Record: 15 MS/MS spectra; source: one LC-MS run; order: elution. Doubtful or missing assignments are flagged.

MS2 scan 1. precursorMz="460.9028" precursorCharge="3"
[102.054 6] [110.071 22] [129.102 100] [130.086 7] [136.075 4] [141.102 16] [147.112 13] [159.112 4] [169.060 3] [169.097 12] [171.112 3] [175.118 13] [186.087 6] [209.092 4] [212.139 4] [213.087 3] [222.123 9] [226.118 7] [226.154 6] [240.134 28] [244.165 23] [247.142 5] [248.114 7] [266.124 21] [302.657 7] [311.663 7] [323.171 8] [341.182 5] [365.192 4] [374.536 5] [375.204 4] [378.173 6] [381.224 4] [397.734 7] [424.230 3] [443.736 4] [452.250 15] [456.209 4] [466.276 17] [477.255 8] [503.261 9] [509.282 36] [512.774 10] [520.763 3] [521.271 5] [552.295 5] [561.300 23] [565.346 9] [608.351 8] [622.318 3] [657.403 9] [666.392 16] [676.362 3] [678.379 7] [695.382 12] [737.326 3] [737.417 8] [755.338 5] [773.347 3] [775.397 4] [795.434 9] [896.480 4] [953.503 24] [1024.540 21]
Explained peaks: 102.054 -> immonium E, 110.071 -> immonium H, 129.102 -> y1-H2O, 130.086 -> y1-NH3, 147.112 -> y1, 213.087 -> b2, 226.154 -> y2-H2O, 244.165 -> y2, 266.124 -> int(GAH), 323.171 -> b3-H2O, 341.182 -> b3, 365.192 -> int(VGAH), 378.173 -> b7-H2O²⁺, 381.224 -> y3, 509.282 -> y5, 520.763 -> y10²⁺, 521.271 -> b5-H2O, 608.351 -> y6, 622.318 -> b6-CH4SO, 695.382 -> y7, 755.338 -> b7-H2O, 773.347 -> b7
Candidate sequences:
1) (+26.02)-EGKPTM(+15.99)SVGAHPK (80%)
2) something unlisted (20%)

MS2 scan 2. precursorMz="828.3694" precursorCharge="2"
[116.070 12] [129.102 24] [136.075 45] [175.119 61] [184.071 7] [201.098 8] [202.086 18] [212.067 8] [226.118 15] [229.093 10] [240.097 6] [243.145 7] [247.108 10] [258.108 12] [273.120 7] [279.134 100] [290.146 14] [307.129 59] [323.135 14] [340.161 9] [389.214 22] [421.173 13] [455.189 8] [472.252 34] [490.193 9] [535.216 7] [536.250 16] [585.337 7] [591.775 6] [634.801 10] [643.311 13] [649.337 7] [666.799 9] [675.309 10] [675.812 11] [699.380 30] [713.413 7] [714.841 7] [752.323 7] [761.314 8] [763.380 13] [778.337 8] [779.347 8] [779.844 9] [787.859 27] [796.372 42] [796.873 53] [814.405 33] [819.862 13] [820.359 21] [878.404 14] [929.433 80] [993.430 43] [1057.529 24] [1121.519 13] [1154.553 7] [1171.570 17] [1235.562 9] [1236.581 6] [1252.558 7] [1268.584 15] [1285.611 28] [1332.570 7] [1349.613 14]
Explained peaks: 136.075 -> immonium Y, 175.119 -> y1, 201.098 -> int(NN-CO), 229.093 -> int(NN), 240.097 -> int(E(+14.02)N-H2O), 243.145 -> int(NK), 258.108 -> int(E(+14.02)N), 273.120 -> y2-NH3, 279.134 -> a2, 290.146 -> y2, 307.129 -> b2, 389.214 -> y3, 421.173 -> b3, 472.252 -> y4-CH4SO, 490.193 -> int(DNIM(+15.99)), 535.216 -> b4, 536.250 -> y4, 585.337 -> y5-CH4SO, 643.311 -> y11-CH4SO²⁺, 649.337 -> y5, 666.799 -> y11-NH3²⁺, 675.309 -> y11²⁺, 675.812 -> y11²⁺ 13C, 699.380 -> y6-CH4SO, 761.314 -> b6-NH3, 763.380 -> y6, 778.337 -> b6, 796.372 -> prec-CH4SO²⁺, 796.873 -> prec-CH4SO²⁺ 13C, 814.405 -> y7-CH4SO, 819.862 -> prec-NH3²⁺, 820.359 -> prec-NH3²⁺ 13C, 878.404 -> y7, 929.433 -> y8-CH4SO, 993.430 -> y8, 1057.529 -> y9-CH4SO, 1121.519 -> y9, 1171.570 -> y10-CH4SO, 1235.562 -> y10, 1285.611 -> y11-CH4SO, 1349.613 -> y11
Candidate sequences:
1) YE(+14.02)NNKDDNIM(+15.99)VDR (90%)

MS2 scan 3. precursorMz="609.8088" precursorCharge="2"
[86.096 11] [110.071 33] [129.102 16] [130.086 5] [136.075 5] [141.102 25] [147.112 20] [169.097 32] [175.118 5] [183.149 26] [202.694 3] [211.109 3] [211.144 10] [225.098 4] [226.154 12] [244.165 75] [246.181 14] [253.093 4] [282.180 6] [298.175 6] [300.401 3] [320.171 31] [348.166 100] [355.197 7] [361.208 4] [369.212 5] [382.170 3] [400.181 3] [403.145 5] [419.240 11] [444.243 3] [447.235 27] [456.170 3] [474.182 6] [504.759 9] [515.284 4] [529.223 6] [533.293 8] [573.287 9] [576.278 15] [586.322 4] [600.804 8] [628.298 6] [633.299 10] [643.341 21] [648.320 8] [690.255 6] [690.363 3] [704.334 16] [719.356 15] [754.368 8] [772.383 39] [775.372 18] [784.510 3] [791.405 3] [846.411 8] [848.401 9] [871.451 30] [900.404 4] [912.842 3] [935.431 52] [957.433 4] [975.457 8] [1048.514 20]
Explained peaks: 86.096 -> immonium L/I, 110.071 -> immonium H, 129.102 -> y1-H2O, 130.086 -> y1-NH3, 147.112 -> y1, 211.109 -> b2, 226.154 -> y2-H2O, 244.165 -> y2, 320.171 -> a3, 348.166 -> b3, 355.197 -> y3-H2O, 419.240 -> a4, 444.243 -> y4, 447.235 -> b4, 504.759 -> y10²⁺, 515.284 -> y5, 576.278 -> b5, 586.322 -> y6, 600.804 -> prec-H2O²⁺, 633.299 -> b6, 643.341 -> y7, 704.334 -> b7, 754.368 -> y8-H2O, 772.383 -> y8, 775.372 -> b8, 846.411 -> b9, 871.451 -> y9, 957.433 -> b10-H2O, 975.457 -> b10
Candidate sequences:
1) LN(-17.03)HVEGAAAEPK (75%)
2) something unlisted (25%)

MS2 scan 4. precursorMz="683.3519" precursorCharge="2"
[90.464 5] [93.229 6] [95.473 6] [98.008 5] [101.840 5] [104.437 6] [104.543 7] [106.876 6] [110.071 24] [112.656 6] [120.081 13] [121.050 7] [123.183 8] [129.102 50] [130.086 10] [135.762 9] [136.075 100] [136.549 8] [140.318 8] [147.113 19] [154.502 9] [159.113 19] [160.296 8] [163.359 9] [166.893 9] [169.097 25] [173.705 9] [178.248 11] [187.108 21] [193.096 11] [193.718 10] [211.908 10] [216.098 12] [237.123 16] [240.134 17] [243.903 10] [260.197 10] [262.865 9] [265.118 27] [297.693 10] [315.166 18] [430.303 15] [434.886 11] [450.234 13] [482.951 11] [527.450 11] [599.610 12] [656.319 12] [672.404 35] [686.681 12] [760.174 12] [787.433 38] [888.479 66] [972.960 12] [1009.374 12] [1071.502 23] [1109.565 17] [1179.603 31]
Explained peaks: 129.102 -> y1-H2O, 130.086 -> y1-NH3, 136.075 -> immonium Y, 147.113 -> y1, 159.113 -> a2, 169.097 -> b2-H2O, 187.108 -> b2, 216.098 -> int(SAG), 237.123 -> int(YT-CO), 240.134 -> b3-H2O, 260.197 -> y2, 265.118 -> int(YT), 315.166 -> b4, 430.303 -> y4, 672.404 -> y6, 787.433 -> y7, 888.479 -> y8, 1179.603 -> y11
Candidate sequences:
1) VSAGYTN(+0.98)NQGILK (95%)

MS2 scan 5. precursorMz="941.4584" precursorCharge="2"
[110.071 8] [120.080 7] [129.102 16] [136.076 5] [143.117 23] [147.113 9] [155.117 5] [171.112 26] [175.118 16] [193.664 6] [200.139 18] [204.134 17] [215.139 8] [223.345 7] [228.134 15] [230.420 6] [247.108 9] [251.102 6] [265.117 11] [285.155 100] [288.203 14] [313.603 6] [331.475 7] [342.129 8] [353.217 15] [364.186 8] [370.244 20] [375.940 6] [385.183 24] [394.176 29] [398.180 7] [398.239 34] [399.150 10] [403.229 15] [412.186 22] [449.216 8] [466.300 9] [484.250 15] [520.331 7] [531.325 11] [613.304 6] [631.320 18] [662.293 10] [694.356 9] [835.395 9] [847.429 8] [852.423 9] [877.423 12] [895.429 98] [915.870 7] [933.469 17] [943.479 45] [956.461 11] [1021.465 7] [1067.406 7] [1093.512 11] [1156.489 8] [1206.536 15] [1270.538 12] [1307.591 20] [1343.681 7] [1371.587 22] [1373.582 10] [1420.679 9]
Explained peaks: 129.102 -> y1-H2O, 143.117 -> a2, 147.113 -> y1, 171.112 -> b2, 204.134 -> y2, 285.155 -> b3, 370.244 -> a4, 398.239 -> b4, 403.229 -> y4, 531.325 -> y5, 694.356 -> y6, 1021.465 -> y9-CH4SO, 1156.489 -> y10, 1206.536 -> y11-CH4SO, 1270.538 -> y11, 1307.591 -> y12-CH4SO, 1371.587 -> y12, 1420.679 -> y13-CH4SO
Candidate sequences:
1) GINLLTNAM(+15.99)DEM(+31.99)KAQGK (90%)

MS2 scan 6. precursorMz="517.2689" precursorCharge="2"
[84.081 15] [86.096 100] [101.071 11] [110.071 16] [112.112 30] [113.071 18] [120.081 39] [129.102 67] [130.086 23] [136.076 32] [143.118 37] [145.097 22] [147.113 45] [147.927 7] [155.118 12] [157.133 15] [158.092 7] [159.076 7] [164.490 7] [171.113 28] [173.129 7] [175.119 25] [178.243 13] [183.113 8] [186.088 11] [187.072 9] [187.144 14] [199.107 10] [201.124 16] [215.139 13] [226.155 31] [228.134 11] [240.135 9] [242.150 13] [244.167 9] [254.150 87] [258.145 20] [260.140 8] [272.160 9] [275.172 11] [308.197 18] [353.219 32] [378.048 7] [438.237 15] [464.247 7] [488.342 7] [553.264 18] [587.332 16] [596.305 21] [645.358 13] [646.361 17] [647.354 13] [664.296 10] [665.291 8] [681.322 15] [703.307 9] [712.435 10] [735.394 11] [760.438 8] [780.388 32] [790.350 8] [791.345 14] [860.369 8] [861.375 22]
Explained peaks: 84.081 -> immonium K-NH3, 86.096 -> immonium L/I, 101.071 -> immonium Q, 112.112 -> a1, 129.102 -> y1-H2O, 130.086 -> y1-NH3, 136.076 -> immonium Y, 147.113 -> y1, 226.155 -> a2, 228.134 -> int(VQ), 254.150 -> b2, 258.145 -> y2-NH3, 275.172 -> y2, 353.219 -> b3, 438.237 -> y3, 464.247 -> b4-NH3, 553.264 -> y4, 596.305 -> b5, 664.296 -> y5-NH3, 681.322 -> y5, 780.388 -> y6
Candidate sequences:
1) (+26.02)-INVQDYQK (90%)

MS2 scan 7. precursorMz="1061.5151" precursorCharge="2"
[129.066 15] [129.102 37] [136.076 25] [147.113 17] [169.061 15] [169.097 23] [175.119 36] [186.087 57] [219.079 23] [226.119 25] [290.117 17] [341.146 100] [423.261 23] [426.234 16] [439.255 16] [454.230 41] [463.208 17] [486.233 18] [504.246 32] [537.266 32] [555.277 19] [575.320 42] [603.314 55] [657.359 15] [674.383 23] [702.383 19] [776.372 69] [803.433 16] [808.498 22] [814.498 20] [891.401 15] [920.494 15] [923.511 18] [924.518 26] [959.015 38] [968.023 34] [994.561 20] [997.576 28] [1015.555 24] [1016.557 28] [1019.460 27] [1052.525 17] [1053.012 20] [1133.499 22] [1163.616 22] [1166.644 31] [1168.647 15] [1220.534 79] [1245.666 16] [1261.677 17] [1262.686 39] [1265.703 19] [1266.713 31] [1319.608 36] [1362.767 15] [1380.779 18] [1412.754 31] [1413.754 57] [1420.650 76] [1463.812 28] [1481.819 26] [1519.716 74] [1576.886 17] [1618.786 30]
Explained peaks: no assignments
Candidate sequences: no reliable match

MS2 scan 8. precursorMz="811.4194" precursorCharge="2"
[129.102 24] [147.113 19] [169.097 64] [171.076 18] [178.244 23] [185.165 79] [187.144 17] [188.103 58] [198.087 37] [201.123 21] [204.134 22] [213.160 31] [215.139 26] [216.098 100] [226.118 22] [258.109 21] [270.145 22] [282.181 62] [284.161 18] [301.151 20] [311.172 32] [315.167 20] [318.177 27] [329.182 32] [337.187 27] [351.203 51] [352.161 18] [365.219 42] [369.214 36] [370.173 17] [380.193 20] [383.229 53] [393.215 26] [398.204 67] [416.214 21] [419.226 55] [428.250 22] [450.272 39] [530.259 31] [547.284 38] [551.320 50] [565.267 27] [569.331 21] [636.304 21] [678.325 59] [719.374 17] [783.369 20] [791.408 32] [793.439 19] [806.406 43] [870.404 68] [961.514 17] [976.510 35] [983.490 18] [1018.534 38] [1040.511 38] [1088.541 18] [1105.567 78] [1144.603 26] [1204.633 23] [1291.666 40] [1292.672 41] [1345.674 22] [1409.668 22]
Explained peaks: 129.102 -> y1-H2O, 147.113 -> y1, 188.103 -> a2, 198.087 -> b2-H2O, 204.134 -> y2, 216.098 -> b2, 301.151 -> y3-NH3, 311.172 -> b3-H2O, 315.167 -> int(SGGL), 318.177 -> y3, 329.182 -> b3, 398.204 -> b4-H2O, 416.214 -> b4, 419.226 -> y4, 530.259 -> y5-NH3, 547.284 -> y5, 678.325 -> y6, 791.408 -> y7, 961.514 -> y9, 1018.534 -> y10, 1088.541 -> y11-NH3, 1105.567 -> y11, 1204.633 -> y12, 1291.666 -> y13, 1292.672 -> y13 13C
Candidate sequences:
1) NTLSVSGGLLMQTNGK picked at isotope +2 (90%)

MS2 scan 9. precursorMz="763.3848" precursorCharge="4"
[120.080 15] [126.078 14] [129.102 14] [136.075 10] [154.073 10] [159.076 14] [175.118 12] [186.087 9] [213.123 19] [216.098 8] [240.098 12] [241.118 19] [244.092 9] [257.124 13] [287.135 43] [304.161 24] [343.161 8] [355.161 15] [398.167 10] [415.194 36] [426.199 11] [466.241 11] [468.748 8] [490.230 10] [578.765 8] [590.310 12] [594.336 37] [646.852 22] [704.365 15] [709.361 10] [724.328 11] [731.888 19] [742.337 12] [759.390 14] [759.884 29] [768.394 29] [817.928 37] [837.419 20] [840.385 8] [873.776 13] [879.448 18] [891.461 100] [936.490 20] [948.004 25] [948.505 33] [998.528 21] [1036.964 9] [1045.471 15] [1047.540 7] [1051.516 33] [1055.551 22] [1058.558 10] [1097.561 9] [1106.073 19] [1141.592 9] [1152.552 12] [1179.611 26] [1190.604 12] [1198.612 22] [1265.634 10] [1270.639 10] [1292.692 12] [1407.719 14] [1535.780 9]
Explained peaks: 120.080 -> immonium F, 136.075 -> immonium Y, 159.076 -> b2, 175.118 -> y1, 186.087 -> int(GQ), 213.123 -> int(PE(+14.02)-CO), 216.098 -> int(TN), 241.118 -> int(PE(+14.02)), 244.092 -> int(QD), 257.124 -> int(QQ), 287.135 -> b3, 343.161 -> int(VQD), 355.161 -> int(PE(+14.02)N), 398.167 -> b4-NH3, 415.194 -> b4, 426.199 -> int(PE(+14.02)NA), 466.241 -> y3, 468.748 -> y7²⁺, 490.230 -> int(FVQD), 590.310 -> y9²⁺, 594.336 -> y4, 646.852 -> y10²⁺, 704.365 -> y11²⁺, 709.361 -> y5, 759.390 -> y12-H2O²⁺, 759.884 -> y12-NH3²⁺, 768.394 -> y12²⁺, 817.928 -> y13²⁺, 837.419 -> y6, 840.385 -> b8, 879.448 -> y22³⁺, 891.461 -> y14²⁺, 936.490 -> y7, 948.004 -> y15²⁺, 948.505 -> y15²⁺ 13C, 998.528 -> y16²⁺, 1051.516 -> y8, 1055.551 -> y17²⁺, 1097.561 -> y18-NH3²⁺, 1106.073 -> y18²⁺, 1141.592 -> y19²⁺, 1179.611 -> y9, 1198.612 -> y20²⁺, 1292.692 -> y10, 1407.719 -> y11, 1535.780 -> y12
Candidate sequences:
1) TGQQPE(+14.02)NATNTIFVQDIKDVQDKYQR (85%)
2) something unlisted (15%)

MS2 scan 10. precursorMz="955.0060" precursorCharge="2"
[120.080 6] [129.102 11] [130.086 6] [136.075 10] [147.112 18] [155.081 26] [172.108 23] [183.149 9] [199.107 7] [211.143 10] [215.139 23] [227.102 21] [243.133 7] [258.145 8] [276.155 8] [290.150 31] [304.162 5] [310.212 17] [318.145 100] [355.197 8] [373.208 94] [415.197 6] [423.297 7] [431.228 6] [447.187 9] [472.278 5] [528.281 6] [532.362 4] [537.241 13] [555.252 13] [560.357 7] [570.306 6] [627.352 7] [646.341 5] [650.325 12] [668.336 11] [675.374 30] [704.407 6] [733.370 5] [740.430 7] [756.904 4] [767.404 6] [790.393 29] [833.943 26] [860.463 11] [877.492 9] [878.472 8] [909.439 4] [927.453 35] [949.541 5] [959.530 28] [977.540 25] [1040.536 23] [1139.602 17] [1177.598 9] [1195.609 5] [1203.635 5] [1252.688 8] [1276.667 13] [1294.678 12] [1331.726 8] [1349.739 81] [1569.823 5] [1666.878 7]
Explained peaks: no assignments
Candidate sequences: unidentified

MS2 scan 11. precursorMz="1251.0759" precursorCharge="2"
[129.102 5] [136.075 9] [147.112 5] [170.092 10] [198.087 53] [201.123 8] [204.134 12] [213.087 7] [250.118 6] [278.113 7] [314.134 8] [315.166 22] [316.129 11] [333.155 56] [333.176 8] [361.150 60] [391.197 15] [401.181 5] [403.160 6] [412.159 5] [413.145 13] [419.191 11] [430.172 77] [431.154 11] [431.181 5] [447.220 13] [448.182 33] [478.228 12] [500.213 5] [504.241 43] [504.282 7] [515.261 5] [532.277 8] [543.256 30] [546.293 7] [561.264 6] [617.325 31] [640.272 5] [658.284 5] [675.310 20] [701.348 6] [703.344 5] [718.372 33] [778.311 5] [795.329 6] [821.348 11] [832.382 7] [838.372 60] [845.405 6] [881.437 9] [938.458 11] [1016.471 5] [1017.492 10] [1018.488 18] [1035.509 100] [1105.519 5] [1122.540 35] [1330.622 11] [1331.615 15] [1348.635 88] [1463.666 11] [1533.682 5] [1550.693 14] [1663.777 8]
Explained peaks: 129.102 -> y1-H2O, 136.075 -> immonium Y, 147.112 -> y1, 170.092 -> a2, 198.087 -> b2, 201.123 -> int(SL), 204.134 -> y2, 213.087 -> int(DP), 250.118 -> int(NY-CO), 278.113 -> int(NY), 314.134 -> int(PES), 315.166 -> y3-H2O, 333.155 -> a3, 333.176 -> y3, 361.150 -> b3, 391.197 -> int(LNY), 419.191 -> int(PGYT), 430.172 -> b4-H2O, 431.154 -> b4-NH3, 447.220 -> y4, 448.182 -> b4, 478.228 -> int(YSLN), 504.241 -> y5, 504.282 -> int(LNYL), 532.277 -> int(PGYTL), 543.256 -> b5-H2O, 561.264 -> b5, 617.325 -> y6, 658.284 -> b6-NH3, 675.310 -> b6, 701.348 -> y7-NH3, 718.372 -> y7, 821.348 -> b7-NH3, 838.372 -> b7, 881.437 -> y8, 938.458 -> y9, 1017.492 -> y10-H2O, 1018.488 -> y10-NH3, 1035.509 -> y10, 1105.519 -> y11-NH3, 1122.540 -> y11, 1330.622 -> y13-H2O, 1331.615 -> y13-NH3, 1348.635 -> y13, 1463.666 -> y14, 1533.682 -> y15-NH3, 1550.693 -> y15, 1663.777 -> y16
Candidate sequences:
1) (+26.02)-NGYSLNYLSDPESPGYTLGNEGK (90%)

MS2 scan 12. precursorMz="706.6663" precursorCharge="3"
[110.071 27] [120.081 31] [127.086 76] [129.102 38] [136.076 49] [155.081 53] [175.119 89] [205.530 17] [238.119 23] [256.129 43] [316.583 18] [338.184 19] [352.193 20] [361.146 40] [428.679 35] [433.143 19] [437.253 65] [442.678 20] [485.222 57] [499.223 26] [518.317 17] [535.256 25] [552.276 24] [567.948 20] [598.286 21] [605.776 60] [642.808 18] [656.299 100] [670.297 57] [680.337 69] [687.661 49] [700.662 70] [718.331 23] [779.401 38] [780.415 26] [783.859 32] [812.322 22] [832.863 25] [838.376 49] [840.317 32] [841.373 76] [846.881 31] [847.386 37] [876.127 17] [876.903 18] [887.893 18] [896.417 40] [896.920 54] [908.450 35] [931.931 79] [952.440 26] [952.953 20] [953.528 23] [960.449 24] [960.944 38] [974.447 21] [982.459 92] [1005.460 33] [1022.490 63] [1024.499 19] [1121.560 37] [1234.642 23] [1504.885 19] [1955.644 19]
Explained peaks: 127.086 -> a2, 136.076 -> immonium Y, 155.081 -> b2, 175.119 -> y1, 238.119 -> b3-H2O, 256.129 -> b3, 338.184 -> y2, 437.253 -> y3, 535.256 -> y4-NH3, 552.276 -> y4, 680.337 -> y5, 687.661 -> y17³⁺, 700.662 -> prec-H2O³⁺, 779.401 -> y6, 838.376 -> y13-NH3²⁺, 846.881 -> y13²⁺, 847.386 -> y13²⁺ 13C, 887.893 -> y14-NH3²⁺, 896.417 -> y14²⁺, 896.920 -> y14²⁺ 13C, 908.450 -> y7, 931.931 -> y15²⁺, 982.459 -> y16²⁺, 1005.460 -> y8-NH3, 1022.490 -> y8, 1121.560 -> y9, 1234.642 -> y10
Candidate sequences:
1) GPTAVQEYIVNEVQDVYR and a calcium ion in place of two protons (+37.947 Da), position not fixed by the fragments (90%)

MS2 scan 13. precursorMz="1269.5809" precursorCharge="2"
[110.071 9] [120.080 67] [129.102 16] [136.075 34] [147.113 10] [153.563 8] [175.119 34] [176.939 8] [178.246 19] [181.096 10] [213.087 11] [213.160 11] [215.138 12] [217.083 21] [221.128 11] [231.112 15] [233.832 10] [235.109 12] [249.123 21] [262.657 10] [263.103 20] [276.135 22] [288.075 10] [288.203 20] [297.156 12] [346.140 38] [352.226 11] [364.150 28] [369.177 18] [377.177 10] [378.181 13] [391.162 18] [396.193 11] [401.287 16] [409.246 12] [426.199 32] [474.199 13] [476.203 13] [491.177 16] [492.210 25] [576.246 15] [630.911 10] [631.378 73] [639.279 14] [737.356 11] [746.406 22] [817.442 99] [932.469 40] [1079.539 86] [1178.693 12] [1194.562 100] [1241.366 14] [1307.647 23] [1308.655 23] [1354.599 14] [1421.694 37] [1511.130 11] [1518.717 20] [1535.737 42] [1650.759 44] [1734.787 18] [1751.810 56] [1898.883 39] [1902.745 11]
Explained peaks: 120.080 -> immonium F, 175.119 -> y1, 215.138 -> int(TI), 217.083 -> int(DT), 221.128 -> int(TF-CO), 231.112 -> int(TF-H2O), 235.109 -> int(FD-CO), 249.123 -> int(TF), 263.103 -> int(FD), 276.135 -> b3, 288.203 -> y2, 346.140 -> int(FDT-H2O), 364.150 -> int(FDT), 378.181 -> int(TFF-H2O), 391.162 -> b4, 396.193 -> int(TFF), 401.287 -> y3, 474.199 -> b5-H2O, 492.210 -> b5, 631.378 -> y5, 639.279 -> b6, 746.406 -> y6, 817.442 -> y7, 932.469 -> y8, 1079.539 -> y9, 1194.562 -> y10, 1307.647 -> y11, 1308.655 -> y11 13C, 1421.694 -> y12, 1518.717 -> y13-NH3, 1535.737 -> y13, 1650.759 -> y14, 1734.787 -> y15-NH3, 1751.810 -> y15, 1898.883 -> y16
Candidate sequences:
1) GAFDTFFTDNNIDFDADETILR picked at isotope +1 (99%)

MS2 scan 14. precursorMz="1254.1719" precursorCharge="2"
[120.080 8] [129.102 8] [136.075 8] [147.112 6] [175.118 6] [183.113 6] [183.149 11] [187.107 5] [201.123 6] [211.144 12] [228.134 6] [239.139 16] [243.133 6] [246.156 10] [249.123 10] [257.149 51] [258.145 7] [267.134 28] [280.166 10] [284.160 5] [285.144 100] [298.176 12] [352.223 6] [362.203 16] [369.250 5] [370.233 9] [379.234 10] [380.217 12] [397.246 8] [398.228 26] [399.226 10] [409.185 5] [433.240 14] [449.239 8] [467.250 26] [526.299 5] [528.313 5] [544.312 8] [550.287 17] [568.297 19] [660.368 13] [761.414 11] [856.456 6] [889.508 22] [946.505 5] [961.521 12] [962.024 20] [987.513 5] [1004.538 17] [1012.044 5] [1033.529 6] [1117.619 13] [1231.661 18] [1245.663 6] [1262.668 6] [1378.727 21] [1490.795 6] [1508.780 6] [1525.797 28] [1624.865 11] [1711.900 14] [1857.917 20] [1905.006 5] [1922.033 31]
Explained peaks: 120.080 -> immonium F, 129.102 -> y1-H2O, 147.112 -> y1, 183.113 -> int(IS-H2O), 183.149 -> int(PI-CO), 187.107 -> int(SV), 201.123 -> int(IS), 211.144 -> int(PI), 228.134 -> int(NI), 257.149 -> a2, 258.145 -> y2-NH3, 267.134 -> b2-H2O, 280.166 -> int(PIS-H2O), 285.144 -> b2, 298.176 -> int(PIS), 362.203 -> y3, 370.233 -> a3, 380.217 -> b3-H2O, 397.246 -> int(PISV), 398.228 -> b3, 399.226 -> int(ISTP), 409.185 -> int(FFN), 433.240 -> y4, 467.250 -> b4-H2O, 528.313 -> y5-H2O, 544.312 -> int(PISVF), 568.297 -> b5-H2O, 660.368 -> y6, 761.414 -> y7, 856.456 -> y15²⁺, 889.508 -> y8, 961.521 -> y17²⁺, 962.024 -> y17²⁺ 13C, 987.513 -> y9-NH3, 1004.538 -> y9, 1012.044 -> y18²⁺, 1117.619 -> y10, 1231.661 -> y11, 1245.663 -> prec-NH3²⁺, 1378.727 -> y12, 1508.780 -> y13-NH3, 1525.797 -> y13, 1624.865 -> y14, 1711.900 -> y15, 1905.006 -> y17-NH3, 1922.033 -> y17
Candidate sequences:
1) (+42.01)-ELISTPISVFFNIDKTNIASQK (80%)
2) something unlisted (20%)

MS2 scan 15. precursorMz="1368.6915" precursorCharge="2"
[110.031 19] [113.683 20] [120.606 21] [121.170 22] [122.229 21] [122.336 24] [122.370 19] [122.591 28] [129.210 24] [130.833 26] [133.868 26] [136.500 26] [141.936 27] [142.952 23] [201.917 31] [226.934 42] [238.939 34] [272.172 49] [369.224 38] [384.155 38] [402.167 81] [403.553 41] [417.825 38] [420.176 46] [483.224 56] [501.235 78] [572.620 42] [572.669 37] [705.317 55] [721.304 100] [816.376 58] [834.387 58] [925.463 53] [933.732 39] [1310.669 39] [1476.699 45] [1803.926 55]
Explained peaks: 402.167 -> b3-H2O, 420.176 -> b3, 501.235 -> b4-H2O, 721.304 -> b6, 816.376 -> b7-H2O, 834.387 -> b7, 925.463 -> y8, 1803.926 -> y16
Candidate sequences:
1) (+42.01)-EFTVSDLVFVTFAQGKYNLTSEAK (40%)
2) something unlisted (60%)

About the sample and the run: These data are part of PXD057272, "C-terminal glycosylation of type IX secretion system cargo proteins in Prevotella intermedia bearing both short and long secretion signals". This one is from Prevotella intermedia ATCC 25611 = DSM 20706. Recorded for this sample: strain: ATCC 25611; medium: brain-heart infusion and tryptic soy broth with hemin, vitamin K and cysteine; time: 24 h growth. Digestion: trypsin. Instrument: Orbitrap Fusion Lumos.